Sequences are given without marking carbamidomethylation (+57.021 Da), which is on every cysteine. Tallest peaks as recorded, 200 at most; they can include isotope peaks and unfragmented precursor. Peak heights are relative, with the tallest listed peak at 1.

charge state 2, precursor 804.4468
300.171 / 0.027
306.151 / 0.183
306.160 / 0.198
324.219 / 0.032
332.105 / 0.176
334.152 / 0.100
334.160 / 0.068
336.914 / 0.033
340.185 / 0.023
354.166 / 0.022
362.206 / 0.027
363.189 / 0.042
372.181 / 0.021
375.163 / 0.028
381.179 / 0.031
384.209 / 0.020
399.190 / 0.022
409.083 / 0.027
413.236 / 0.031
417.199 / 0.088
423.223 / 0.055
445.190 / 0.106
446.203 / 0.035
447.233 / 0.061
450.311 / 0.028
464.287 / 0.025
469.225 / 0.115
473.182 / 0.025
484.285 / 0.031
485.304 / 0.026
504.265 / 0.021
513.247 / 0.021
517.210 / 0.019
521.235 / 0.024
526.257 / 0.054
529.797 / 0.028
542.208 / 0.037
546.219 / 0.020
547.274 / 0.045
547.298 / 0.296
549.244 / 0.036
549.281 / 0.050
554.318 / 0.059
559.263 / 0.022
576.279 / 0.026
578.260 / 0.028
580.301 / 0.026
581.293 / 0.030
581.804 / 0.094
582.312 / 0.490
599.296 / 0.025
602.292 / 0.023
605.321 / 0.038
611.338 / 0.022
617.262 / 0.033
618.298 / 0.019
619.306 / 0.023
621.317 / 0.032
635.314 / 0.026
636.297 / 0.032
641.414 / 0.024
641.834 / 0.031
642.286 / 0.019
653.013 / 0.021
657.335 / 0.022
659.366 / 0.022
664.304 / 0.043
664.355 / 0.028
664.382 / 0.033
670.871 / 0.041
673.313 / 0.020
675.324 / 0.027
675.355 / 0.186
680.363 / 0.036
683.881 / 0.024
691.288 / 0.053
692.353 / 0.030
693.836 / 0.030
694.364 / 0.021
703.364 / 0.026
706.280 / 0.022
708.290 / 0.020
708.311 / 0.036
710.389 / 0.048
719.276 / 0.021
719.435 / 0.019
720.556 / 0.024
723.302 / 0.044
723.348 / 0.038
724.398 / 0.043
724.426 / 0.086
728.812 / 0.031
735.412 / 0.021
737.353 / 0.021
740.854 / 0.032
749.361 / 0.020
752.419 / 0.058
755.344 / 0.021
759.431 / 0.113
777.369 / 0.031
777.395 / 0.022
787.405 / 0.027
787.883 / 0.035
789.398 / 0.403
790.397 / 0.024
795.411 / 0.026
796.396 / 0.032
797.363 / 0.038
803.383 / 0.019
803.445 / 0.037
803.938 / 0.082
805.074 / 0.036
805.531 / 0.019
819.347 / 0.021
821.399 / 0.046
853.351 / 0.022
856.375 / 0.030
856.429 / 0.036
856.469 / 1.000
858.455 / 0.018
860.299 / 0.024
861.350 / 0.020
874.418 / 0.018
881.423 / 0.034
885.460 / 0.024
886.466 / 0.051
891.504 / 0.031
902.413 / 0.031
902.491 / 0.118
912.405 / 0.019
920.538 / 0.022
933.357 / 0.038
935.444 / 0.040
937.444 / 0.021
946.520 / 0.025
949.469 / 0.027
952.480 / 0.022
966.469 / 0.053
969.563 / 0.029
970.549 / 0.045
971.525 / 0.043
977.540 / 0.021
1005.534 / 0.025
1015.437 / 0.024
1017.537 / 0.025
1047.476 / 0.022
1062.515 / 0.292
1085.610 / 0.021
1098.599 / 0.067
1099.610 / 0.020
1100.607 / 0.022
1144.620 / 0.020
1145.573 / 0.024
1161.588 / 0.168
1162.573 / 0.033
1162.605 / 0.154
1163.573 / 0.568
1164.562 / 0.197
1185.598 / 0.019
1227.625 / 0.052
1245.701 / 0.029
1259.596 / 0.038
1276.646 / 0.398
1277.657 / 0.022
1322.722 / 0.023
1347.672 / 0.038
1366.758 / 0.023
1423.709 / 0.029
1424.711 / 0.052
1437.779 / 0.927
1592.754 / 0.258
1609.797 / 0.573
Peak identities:
363.189: y(3)
549.281: y(5)
759.431: y(7)
856.469: y(8)
969.563: y(9)
1098.599: y(10)
1227.625: y(11)
670.871: y(12)(2+)
1437.779: y(13)
752.419: b(7)
946.520: b(9)
1245.701: b(12)
605.321: y(11)-H2O(2+)
1322.722: y(12)-H2O
710.389: y(13)-H2O(2+)
621.317: b(6)-H2O
724.426: a(7)
340.185: PLE internal
469.225: PLEE internal
582.312: PLEEL internal
1099.610: y(10) M+1
1100.607: y(10) M+2
Hits: {"GIPLEELPPLSVESK": "99%"}
Mass error: -1.7 ppm | Intensity explained: 28% | Backbone bonds with an ion: 10 of 14 | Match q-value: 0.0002 | From protein: RNA-binding protein 44 (Rbm44, Q3V089) | Protein positions: 636-650 | Organism: Mus musculus | Stretches of unproven order: G1-I2, S11-V12, E13-K15
Apparently also in the isolation window: WFLTCINQPQFR [z=2] - b(2) 334.152, y(4) 547.298, y(5) 675.355, b(5) 708.311, y(6) 789.398, b(6) 821.399, b(7) 935.444, y(8) 1062.515, y(10) 1276.646, y(11) 1423.709

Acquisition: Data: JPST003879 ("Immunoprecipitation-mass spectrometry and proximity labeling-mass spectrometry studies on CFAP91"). The analysed material came from Mus musculus. Experimental condition: method: nanoLC-MS/MS, timsTOF Pro. Protease used: trypsin.